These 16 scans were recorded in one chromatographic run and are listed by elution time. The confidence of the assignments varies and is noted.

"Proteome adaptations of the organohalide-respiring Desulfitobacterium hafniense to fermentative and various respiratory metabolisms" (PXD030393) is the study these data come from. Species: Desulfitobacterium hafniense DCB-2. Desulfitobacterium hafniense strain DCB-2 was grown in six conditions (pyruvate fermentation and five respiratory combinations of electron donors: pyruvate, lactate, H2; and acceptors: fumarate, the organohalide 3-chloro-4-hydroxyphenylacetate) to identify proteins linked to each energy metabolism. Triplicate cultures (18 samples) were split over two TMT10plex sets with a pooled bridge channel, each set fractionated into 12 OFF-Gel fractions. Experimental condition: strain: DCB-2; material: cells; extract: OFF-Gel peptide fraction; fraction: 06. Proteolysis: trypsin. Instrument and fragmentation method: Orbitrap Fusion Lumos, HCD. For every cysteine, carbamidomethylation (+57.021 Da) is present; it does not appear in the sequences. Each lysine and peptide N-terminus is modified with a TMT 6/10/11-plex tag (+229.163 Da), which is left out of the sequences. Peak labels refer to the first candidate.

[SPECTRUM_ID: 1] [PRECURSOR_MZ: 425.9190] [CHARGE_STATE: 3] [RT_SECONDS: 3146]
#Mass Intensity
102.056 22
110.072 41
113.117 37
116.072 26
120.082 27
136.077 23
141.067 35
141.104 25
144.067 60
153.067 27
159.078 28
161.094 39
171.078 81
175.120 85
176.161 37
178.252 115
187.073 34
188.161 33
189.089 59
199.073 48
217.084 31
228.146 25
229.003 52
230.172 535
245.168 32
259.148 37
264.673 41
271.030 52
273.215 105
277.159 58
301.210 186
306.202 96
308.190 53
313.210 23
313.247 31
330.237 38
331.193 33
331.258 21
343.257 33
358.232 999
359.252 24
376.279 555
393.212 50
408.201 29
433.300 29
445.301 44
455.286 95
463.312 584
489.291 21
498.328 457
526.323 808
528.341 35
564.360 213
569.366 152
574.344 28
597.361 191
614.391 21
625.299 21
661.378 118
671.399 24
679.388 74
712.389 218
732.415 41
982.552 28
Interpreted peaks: 376.28 (y(1)), 463.31 (y(2)), 564.36 (y(3)), 679.39 (y(4)), 301.21 (b(1)), 358.23 (b(2)), 455.29 (b(3)), 526.32 (b(4)), 597.36 (b(5)), 712.39 (b(6)), 359.25 (y(1)-NH3), 445.30 (y(2)-H2O), 661.38 (y(4)-H2O), 331.19 (y(4)-H2O++), 732.42 (y(5)-H2O), 273.22 (a(1)), 330.24 (a(2)), 498.33 (a(4)), 569.37 (a(5)), 159.08 (int AD-CO), 161.09 (int TS-CO), 171.08 (int TS-H2O), 187.07 (int AD), 189.09 (int TS), 199.07 (int DT-H2O), 217.08 (int DT), 230.17 (whole tag)
Top hit: AGPAADTSK (prob. 0.99)
Explained intensity: 80% | Taxon: Desulfitobacterium hafniense | Observed mass: 1274.735 Da | Peptide ends: one end was not made by the enzyme

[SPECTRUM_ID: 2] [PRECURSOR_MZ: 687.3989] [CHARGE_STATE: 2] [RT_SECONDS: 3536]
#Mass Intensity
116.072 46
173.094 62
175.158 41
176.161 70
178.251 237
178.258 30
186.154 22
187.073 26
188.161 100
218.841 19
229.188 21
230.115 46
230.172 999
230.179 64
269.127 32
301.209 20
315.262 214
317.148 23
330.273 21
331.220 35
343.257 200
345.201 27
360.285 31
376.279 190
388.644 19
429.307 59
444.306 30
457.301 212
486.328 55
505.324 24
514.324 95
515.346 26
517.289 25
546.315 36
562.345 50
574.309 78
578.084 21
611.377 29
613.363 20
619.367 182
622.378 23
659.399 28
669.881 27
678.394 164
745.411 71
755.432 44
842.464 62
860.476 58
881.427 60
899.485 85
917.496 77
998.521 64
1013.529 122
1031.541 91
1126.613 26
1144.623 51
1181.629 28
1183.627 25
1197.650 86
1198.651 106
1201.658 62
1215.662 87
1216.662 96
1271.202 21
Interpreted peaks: 376.28 (y(1)), 505.32 (y(2)), 562.35 (y(3)), 619.37 (y(4)), 860.48 (y(6)), 917.50 (y(7)), 1031.54 (y(8)), 343.26 (b(1)), 457.30 (b(2)), 514.32 (b(3)), 755.43 (b(5)), 998.52 (b(8)), 842.46 (y(6)-H2O), 899.49 (y(7)-H2O), 1013.53 (y(8)-H2O), 315.26 (a(1)), 429.31 (a(2)), 486.33 (a(3)), 678.39 (precursor-H2O++), 187.07 (int GE), 230.17 (whole tag)
Top hit: LNGP[+15.9949]QGGEK (prob. 0.40)
Observed mass: 1372.783 Da

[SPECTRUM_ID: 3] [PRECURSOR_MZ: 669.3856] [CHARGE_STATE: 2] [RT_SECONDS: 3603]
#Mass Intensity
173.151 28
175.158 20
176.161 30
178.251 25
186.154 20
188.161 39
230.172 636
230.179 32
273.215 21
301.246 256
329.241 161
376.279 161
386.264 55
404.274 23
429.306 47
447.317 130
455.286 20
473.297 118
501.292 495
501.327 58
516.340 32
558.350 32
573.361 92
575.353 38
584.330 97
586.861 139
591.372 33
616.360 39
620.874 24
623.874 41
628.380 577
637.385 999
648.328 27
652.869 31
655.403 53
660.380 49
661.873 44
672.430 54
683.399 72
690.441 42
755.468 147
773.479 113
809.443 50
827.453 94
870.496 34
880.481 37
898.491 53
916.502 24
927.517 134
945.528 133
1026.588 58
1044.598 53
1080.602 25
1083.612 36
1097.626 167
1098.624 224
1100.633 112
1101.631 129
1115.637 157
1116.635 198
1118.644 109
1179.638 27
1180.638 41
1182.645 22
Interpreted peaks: 376.28 (y(1)), 447.32 (y(2)), 329.24 (b(1)), 386.26 (b(2)), 501.29 (b(3)), 429.31 (y(2)-H2O), 558.35 (y(3)-NH3), 301.25 (a(1)), 473.30 (a(3)), 660.38 (precursor-H2O++), 230.17 (whole tag)
Top hit: VGDM[+31.9898]VQAK (prob. 0.90)
Explained intensity: 30% | Taxon: Desulfitobacterium hafniense | Observed mass: 1336.757 Da

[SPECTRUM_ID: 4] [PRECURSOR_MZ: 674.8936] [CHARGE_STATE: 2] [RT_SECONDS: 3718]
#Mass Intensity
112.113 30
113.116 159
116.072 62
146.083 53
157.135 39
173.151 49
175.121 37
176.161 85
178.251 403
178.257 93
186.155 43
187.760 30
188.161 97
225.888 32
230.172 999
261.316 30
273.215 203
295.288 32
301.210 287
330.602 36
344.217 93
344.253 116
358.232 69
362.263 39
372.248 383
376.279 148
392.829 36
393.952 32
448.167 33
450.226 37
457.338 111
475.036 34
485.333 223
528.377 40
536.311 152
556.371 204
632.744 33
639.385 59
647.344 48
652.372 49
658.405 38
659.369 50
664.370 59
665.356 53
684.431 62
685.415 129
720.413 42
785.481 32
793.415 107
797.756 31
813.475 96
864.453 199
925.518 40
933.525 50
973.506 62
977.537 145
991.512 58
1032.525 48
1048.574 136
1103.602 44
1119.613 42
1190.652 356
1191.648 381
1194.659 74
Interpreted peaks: 376.28 (y(1)), 536.31 (y(2)), 664.37 (y(3)), 793.42 (y(4)), 864.45 (y(5)), 977.54 (y(6)), 1048.57 (y(7)), 301.21 (b(1)), 372.25 (b(2)), 485.33 (b(3)), 556.37 (b(4)), 685.42 (b(5)), 813.48 (b(6)), 973.51 (b(7)), 647.34 (y(3)-NH3), 273.22 (a(1)), 344.25 (a(2)), 457.34 (a(3)), 528.38 (a(4)), 785.48 (a(6)), 230.17 (whole tag)
Top hit: AALAQ[+0.9840]QCK (prob. 0.85) / AALAQQ[+0.9840]CK (prob. 0.15)
The doubt is over which residue is modified.
Explained intensity: 55% | Taxon: Desulfitobacterium hafniense | Observed mass: 1347.773 Da

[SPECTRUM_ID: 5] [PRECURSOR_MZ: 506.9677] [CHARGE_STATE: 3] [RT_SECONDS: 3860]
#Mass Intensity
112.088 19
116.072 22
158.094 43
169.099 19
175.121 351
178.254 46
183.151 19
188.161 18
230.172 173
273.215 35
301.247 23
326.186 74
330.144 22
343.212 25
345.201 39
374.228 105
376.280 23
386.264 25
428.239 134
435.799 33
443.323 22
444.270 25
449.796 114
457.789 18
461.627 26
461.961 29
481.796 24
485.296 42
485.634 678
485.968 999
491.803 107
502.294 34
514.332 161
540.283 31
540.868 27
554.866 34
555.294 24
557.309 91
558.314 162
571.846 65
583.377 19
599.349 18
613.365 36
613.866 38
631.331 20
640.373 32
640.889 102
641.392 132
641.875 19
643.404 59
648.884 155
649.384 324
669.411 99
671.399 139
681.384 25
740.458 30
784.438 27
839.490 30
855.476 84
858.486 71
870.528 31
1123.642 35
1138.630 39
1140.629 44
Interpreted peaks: 175.12 (y(1)), 557.31 (y(5)), 457.79 (y(6)++), 514.33 (y(7)++), 571.85 (y(8)++), 481.80 (b(4)++), 158.09 (y(1)-NH3), 330.14 (y(3)-NH3), 540.28 (y(5)-NH3), 428.24 (b(2)-CH4SO), 485.63 (precursor-CH4SO+++), 112.09 (imm(R-NH3)), 230.17 (whole tag), 485.97 (precursor-CH4SO+++ 13C)
Top hit: M[+15.9949]N[+0.9840]IKPLGDR (prob. 0.75)
Observed mass: 1517.881 Da

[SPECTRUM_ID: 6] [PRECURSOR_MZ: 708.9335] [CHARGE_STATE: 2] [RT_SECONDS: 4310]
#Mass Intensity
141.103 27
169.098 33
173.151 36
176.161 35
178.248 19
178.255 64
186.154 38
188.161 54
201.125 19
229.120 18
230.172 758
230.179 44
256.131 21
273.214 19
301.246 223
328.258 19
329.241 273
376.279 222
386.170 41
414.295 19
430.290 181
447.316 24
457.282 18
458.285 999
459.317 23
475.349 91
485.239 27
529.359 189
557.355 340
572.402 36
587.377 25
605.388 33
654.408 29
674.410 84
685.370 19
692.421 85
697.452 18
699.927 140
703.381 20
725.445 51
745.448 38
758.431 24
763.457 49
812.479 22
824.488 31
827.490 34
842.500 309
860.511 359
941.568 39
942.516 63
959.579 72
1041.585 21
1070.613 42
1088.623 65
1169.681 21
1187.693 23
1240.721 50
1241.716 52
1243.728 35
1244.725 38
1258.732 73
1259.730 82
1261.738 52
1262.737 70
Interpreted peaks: none made
Top hit: no peptide assigned
Observed mass: 1415.852 Da

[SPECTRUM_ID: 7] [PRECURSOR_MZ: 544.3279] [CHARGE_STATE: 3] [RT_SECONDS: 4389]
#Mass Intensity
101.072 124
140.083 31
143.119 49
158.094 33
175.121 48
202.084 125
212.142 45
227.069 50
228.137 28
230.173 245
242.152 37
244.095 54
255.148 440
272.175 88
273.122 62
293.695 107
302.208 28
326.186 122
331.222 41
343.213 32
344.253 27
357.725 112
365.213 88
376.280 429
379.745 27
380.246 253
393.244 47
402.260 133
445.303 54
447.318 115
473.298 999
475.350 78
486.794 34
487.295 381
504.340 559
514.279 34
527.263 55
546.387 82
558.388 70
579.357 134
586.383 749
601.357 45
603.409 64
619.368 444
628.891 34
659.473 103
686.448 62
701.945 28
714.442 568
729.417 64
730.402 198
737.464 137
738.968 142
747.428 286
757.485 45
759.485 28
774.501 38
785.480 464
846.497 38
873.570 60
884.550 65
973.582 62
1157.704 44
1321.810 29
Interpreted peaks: 376.28 (y(1)), 447.32 (y(2)), 504.34 (y(3)), 619.37 (y(4)), 747.43 (y(5)), 846.50 (y(6)), 331.22 (b(1)), 402.26 (b(2)), 473.30 (b(3)), 586.38 (b(4)), 714.44 (b(5)), 785.48 (b(6)), 884.55 (b(7)), 601.36 (y(4)-H2O), 729.42 (y(5)-H2O), 730.40 (y(5)-NH3), 365.21 (y(5)-H2O++), 445.30 (a(3)), 558.39 (a(4)), 686.45 (a(5)), 757.49 (a(6)), 228.14 (int VQ), 242.15 (int IQ), 244.10 (int QD), 101.07 (imm(Q)), 230.17 (whole tag)
Top hit: TAAIQAVQDGAK (prob. 0.99)
Explained intensity: 65% | Taxon: Desulfitobacterium hafniense | Observed mass: 1629.962 Da | Peptide ends: one end was not made by the enzyme

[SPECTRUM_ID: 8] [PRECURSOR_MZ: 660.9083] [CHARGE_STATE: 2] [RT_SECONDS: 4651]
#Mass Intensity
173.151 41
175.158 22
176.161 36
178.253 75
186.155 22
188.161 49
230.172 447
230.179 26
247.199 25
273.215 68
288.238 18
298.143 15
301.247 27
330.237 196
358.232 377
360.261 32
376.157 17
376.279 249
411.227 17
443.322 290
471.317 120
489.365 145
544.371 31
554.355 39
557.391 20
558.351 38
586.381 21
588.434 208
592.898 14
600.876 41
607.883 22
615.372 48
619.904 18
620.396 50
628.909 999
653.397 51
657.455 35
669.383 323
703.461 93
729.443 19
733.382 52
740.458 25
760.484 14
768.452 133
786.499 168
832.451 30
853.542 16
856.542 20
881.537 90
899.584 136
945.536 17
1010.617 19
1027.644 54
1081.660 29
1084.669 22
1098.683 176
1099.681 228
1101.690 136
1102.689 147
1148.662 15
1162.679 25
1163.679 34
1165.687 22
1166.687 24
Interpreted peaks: 376.28 (y(1)), 489.37 (y(2)), 588.43 (y(3)), 703.46 (y(4)), 358.23 (b(1)), 471.32 (b(2)), 733.38 (b(4)), 832.45 (b(5)), 945.54 (b(6)), 786.50 (y(5)-CH4SO), 899.58 (y(6)-CH4SO), 554.36 (b(3)-CH4SO), 669.38 (b(4)-CH4SO), 768.45 (b(5)-CH4SO), 881.54 (b(6)-CH4SO), 330.24 (a(1)), 443.32 (a(2)), 628.91 (precursor-CH4SO++), 376.16 (int IM[+15.9949]D), 230.17 (whole tag)
Top hit: QIM[+15.9949]DVIK (prob. 0.99)
Explained intensity: 69% | Taxon: Desulfitobacterium hafniense | Observed mass: 1319.802 Da | Peptide ends: one end was not made by the enzyme

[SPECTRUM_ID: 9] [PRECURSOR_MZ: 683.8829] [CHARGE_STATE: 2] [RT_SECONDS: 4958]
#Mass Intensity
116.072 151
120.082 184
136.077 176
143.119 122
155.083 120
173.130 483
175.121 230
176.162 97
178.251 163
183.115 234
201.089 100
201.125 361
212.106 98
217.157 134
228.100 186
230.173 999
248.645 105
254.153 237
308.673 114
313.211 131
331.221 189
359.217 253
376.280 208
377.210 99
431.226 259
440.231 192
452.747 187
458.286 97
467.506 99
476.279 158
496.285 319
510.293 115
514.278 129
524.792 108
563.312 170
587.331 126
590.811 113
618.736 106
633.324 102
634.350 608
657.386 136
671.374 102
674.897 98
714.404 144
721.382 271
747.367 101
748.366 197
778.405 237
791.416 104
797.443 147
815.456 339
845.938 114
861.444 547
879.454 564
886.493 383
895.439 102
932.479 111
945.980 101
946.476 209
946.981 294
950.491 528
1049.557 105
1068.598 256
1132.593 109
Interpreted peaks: 217.16 (y(2)), 377.21 (b(1)), 476.28 (b(2)), 563.31 (b(3)), 634.35 (b(4)), 721.38 (b(5)), 778.41 (b(6)), 879.45 (b(7)), 950.49 (b(8)), 1049.56 (b(9)), 657.39 (b(5)-CH4SO), 714.40 (b(6)-CH4SO), 815.46 (b(7)-CH4SO), 861.44 (b(7)-H2O), 886.49 (b(8)-CH4SO), 932.48 (b(8)-H2O), 1132.59 (b(10)-H2O), 230.17 (whole tag)
Top hit: M[+15.9949]VSASGTAVTVV (prob. 0.99)
Explained intensity: 42% | Taxon: Desulfitobacterium hafniense | Observed mass: 1365.751 Da | Peptide ends: one end was not made by the enzyme

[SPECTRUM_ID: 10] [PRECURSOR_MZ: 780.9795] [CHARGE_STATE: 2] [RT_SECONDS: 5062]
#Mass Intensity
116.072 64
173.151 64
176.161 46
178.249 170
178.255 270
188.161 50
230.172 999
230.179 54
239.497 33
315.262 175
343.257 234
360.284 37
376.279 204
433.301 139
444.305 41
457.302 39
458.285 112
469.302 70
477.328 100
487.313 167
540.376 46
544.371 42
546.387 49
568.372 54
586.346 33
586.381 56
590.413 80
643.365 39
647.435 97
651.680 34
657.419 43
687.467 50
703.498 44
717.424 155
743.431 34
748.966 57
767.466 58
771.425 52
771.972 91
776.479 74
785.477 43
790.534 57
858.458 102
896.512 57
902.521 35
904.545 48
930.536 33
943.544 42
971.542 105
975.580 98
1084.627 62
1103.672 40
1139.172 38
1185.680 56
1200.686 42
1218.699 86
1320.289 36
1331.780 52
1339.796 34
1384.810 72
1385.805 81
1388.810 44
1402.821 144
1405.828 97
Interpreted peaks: 376.28 (y(1)), 477.33 (y(2)), 590.41 (y(3)), 703.50 (y(4)), 790.53 (y(5)), 1103.67 (y(8)), 1218.70 (y(9)), 343.26 (b(1)), 458.29 (b(2)), 586.35 (b(3)), 643.37 (b(4)), 771.43 (b(5)), 858.46 (b(6)), 971.54 (b(7)), 1084.63 (b(8)), 1185.68 (b(9)), 1200.69 (y(9)-H2O), 315.26 (a(1)), 743.43 (a(5)), 943.54 (a(7)), 771.97 (precursor-H2O++), 230.17 (whole tag)
Top hit: IN[+0.9840]QGQSLLTK (prob. 0.95)
Explained intensity: 48% | Taxon: Desulfitobacterium hafniense | Observed mass: 1559.944 Da

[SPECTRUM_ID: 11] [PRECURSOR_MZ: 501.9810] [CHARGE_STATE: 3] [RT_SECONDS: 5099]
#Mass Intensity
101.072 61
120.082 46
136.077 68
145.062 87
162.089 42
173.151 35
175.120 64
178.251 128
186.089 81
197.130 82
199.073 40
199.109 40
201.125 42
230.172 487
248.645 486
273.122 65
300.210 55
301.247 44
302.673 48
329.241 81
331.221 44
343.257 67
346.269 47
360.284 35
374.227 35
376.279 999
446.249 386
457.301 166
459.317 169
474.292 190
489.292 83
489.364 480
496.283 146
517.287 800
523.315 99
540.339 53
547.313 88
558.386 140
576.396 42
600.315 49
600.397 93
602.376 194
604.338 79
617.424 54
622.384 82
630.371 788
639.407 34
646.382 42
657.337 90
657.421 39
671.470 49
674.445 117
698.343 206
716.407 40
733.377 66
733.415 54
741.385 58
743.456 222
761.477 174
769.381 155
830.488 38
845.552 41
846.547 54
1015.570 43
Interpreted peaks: 376.28 (y(1)), 489.36 (y(2)), 617.42 (y(3)), 674.45 (y(4)), 761.48 (y(5)), 331.22 (b(1)), 446.25 (b(2)), 517.29 (b(3)), 630.37 (b(4)), 743.46 (b(5)), 830.49 (b(6)), 1015.57 (b(8)), 600.40 (y(3)-NH3), 657.42 (y(4)-NH3), 489.29 (a(3)), 602.38 (a(4)), 145.06 (int SG), 186.09 (int GQ), 201.13 (int LS), 273.12 (int SGQ), 101.07 (imm(Q)), 230.17 (whole tag)
Top hit: TDAILSGQIK (prob. 0.99)
Explained intensity: 60% | Taxon: Desulfitobacterium hafniense | Observed mass: 1502.921 Da | Peptide ends: one end was not made by the enzyme

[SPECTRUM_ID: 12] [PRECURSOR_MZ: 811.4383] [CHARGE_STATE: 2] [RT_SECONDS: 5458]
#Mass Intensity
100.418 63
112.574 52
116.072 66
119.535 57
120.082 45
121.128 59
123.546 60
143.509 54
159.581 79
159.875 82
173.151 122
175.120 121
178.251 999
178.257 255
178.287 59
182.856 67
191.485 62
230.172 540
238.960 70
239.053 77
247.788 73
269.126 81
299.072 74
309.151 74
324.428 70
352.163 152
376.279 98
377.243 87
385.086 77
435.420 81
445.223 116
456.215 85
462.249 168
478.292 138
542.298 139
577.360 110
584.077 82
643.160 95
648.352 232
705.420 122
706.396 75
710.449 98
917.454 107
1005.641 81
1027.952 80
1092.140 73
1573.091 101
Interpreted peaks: 175.12 (y(1)), 462.25 (y(3)), 648.35 (y(5)), 917.45 (y(8)), 377.24 (b(1)), 478.29 (b(2)), 577.36 (b(3)), 705.42 (b(4)), 445.22 (y(3)-NH3), 456.22 (int PGDSV), 120.08 (imm(F)), 230.17 (whole tag)
Top hit: FTVQPGDSVPW[+3.9949]R (prob. 0.90)
Explained intensity: 33% | Taxon: Desulfitobacterium hafniense | Observed mass: 1620.862 Da

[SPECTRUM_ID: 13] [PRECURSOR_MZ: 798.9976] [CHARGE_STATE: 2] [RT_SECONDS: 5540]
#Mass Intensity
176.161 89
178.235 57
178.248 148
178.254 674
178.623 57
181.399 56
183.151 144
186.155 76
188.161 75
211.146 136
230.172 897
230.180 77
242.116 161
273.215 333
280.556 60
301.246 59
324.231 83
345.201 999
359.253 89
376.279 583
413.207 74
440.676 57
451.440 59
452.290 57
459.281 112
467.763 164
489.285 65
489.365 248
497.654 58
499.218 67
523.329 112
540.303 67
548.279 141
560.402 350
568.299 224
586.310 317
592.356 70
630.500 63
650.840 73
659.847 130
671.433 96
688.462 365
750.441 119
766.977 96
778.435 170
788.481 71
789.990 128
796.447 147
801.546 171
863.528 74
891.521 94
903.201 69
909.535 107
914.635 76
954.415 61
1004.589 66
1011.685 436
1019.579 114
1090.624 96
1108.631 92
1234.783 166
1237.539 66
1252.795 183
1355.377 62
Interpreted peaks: 376.28 (y(1)), 489.37 (y(2)), 560.40 (y(3)), 688.46 (y(4)), 801.55 (y(5)), 914.64 (y(6)), 1011.69 (y(7)), 1252.80 (y(9)), 345.20 (b(1)), 586.31 (b(3)), 796.45 (b(5)), 909.54 (b(6)), 1108.63 (b(8)), 359.25 (y(1)-NH3), 671.43 (y(4)-NH3), 568.30 (b(3)-H2O), 778.44 (b(5)-H2O), 891.52 (b(6)-H2O), 1019.58 (b(7)-H2O), 1090.62 (b(8)-H2O), 789.99 (precursor-H2O++), 183.15 (int PL-CO), 211.15 (int PL), 242.12 (int P[+15.9949]Q), 324.23 (int PLI), 452.29 (int QPLI), 523.33 (int PLIQA), 230.17 (whole tag)
Top hit: DP[+15.9949]QPLIQAIK (prob. 0.75)
Observed mass: 1595.981 Da

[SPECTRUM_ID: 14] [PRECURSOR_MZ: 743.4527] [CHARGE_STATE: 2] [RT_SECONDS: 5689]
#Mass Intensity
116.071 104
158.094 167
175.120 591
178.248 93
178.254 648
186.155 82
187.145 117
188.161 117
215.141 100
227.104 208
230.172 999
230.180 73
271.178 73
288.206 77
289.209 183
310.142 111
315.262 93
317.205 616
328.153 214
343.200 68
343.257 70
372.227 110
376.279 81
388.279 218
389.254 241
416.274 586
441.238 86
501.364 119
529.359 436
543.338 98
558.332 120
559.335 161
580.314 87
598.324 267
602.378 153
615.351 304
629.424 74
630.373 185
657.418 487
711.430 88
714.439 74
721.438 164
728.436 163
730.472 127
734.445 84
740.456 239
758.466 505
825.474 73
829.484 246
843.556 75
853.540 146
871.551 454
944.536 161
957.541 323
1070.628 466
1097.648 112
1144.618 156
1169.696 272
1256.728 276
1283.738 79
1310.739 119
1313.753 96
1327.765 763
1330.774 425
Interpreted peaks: 175.12 (y(1)), 288.21 (y(2)), 389.25 (y(3)), 615.35 (y(5)), 728.44 (y(6)), 829.48 (y(7)), 957.54 (y(8)), 1070.63 (y(9)), 1169.70 (y(10)), 317.21 (b(1)), 416.27 (b(2)), 529.36 (b(3)), 657.42 (b(4)), 758.47 (b(5)), 871.55 (b(6)), 1097.65 (b(8)), 158.09 (y(1)-NH3), 271.18 (y(2)-NH3), 372.23 (y(3)-NH3), 598.32 (y(5)-NH3), 740.46 (b(5)-H2O), 853.54 (b(6)-H2O), 289.21 (a(1)), 388.28 (a(2)), 501.36 (a(3)), 629.42 (a(4)), 730.47 (a(5)), 843.56 (a(6)), 734.45 (precursor-H2O++), 187.15 (int TL-CO), 215.14 (int TL), 227.10 (int PE), 310.14 (int PET-H2O), 328.15 (int PET), 343.20 (int LQT), 441.24 (int TLPE), 230.17 (whole tag)
Top hit: SVLQTLPETLR (prob. 0.99)
Explained intensity: 68% | Taxon: Desulfitobacterium hafniense | Observed mass: 1484.891 Da | Peptide ends: one end was not made by the enzyme

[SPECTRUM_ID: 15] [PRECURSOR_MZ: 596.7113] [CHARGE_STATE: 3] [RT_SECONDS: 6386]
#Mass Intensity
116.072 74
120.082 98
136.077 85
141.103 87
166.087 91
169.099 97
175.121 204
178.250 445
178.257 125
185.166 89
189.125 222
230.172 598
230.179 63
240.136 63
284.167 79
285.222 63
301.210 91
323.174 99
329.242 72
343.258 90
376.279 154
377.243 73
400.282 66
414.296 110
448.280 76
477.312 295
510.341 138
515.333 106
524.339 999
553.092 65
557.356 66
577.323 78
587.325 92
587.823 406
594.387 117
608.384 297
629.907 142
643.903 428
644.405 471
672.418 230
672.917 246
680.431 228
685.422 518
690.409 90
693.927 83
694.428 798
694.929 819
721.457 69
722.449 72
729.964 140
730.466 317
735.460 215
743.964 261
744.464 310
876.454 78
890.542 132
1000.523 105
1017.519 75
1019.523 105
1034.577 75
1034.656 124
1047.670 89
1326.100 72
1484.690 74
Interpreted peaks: 189.13 (y(2)), 644.41 (y(7)), 377.24 (b(1)), 448.28 (b(2)), 577.32 (b(3)), 690.41 (b(4)), 1047.67 (b(5)), 524.34 (b(5)++), 608.38 (b(7)++), 643.90 (b(8)++), 694.43 (b(9)++), 743.96 (b(10)++), 515.33 (b(5)-H2O++), 685.42 (b(9)-H2O++), 240.14 (int PAA), 120.08 (imm(F)), 230.17 (whole tag), 694.93 (b(9)++ 13C), 744.46 (b(10)++ 13C)
Top hit: FAELKPAATVIVA (prob. 0.99)
Explained intensity: 52% | Taxon: Desulfitobacterium hafniense | Observed mass: 1787.112 Da | Peptide ends: one end was not made by the enzyme

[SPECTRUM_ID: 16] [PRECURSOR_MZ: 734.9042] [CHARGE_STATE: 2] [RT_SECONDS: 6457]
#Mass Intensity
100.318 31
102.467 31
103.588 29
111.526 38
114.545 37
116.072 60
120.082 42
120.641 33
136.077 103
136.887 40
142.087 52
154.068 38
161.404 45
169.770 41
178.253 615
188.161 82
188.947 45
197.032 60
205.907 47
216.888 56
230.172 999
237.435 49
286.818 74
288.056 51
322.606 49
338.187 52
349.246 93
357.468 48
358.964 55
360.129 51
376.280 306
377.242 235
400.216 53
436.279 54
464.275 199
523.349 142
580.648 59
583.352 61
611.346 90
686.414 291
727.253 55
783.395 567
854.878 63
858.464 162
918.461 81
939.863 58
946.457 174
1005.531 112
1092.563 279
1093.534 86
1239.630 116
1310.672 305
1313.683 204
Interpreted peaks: 376.28 (y(1)), 523.35 (y(2)), 686.41 (y(3)), 858.46 (y(5)), 1005.53 (y(6)), 1092.56 (y(7)), 377.24 (b(1)), 464.28 (b(2)), 611.35 (b(3)), 783.40 (b(5)), 946.46 (b(6)), 1093.53 (b(7)), 349.25 (a(1)), 436.28 (a(2)), 583.35 (a(3)), 918.46 (a(6)), 120.08 (imm(F)), 136.08 (imm(Y)), 230.17 (whole tag)
Top hit: FSFGDYFK (prob. 0.99)
Explained intensity: 60% | Taxon: Desulfitobacterium hafniense | Observed mass: 1467.794 Da | Peptide ends: one end was not made by the enzyme